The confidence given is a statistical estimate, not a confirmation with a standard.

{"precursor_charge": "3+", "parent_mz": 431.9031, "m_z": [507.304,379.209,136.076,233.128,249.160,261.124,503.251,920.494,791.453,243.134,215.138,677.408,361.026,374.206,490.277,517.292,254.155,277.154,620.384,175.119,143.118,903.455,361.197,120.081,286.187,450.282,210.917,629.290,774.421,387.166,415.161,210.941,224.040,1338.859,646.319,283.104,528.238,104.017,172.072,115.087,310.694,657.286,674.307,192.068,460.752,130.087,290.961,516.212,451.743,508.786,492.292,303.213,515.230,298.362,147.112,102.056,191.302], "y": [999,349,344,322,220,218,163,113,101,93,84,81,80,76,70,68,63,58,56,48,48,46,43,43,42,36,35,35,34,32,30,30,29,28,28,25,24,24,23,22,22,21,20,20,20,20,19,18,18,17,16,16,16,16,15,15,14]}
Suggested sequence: PYLENGIGFRK - 99%
Formula: C60H92N16O16
Calculated mass: 1292.6877 Da
Error: -0.2 ppm
Cleavages seen: 9 of 10
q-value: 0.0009
Specificity: one end was not made by the enzyme
Stretches of unproven order: P1-Y2
Labelled peaks: 147.112 [y1], 303.213 [y2], 450.282 [y3], 507.304 [y4], 254.155 [y4²⁺], 620.384 [y5], 310.694 [y5²⁺], 677.408 [y6], 791.453 [y7], 920.494 [y8], 460.752 [y8²⁺], 517.292 [y9²⁺], 261.124 [b2], 374.206 [b3], 503.251 [b4], 674.307 [b6], 130.087 [y1-NH3], 286.187 [y2-NH3], 490.277 [y4-NH3], 774.421 [y7-NH3], 903.455 [y8-NH3], 451.743 [y8-H2O²⁺], 508.786 [y9-NH3²⁺], 657.286 [b6-NH3], 233.128 [a2], 646.319 [a6], 172.072 [internal NG], 215.138 [internal LE-CO], 243.134 [internal LE], 249.160 [internal YL-CO], 277.154 [internal YL], 361.197 [internal GFR], 102.056 [E immonium], 120.081 [F immonium], 136.076 [Y immonium]

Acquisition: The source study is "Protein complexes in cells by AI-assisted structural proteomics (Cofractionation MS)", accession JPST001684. The origin of the sample is Bacillus subtilis subsp. subtilis str. 168. Proteins were cut into peptides with trypsin. Mass spectrometer used: Q Exactive.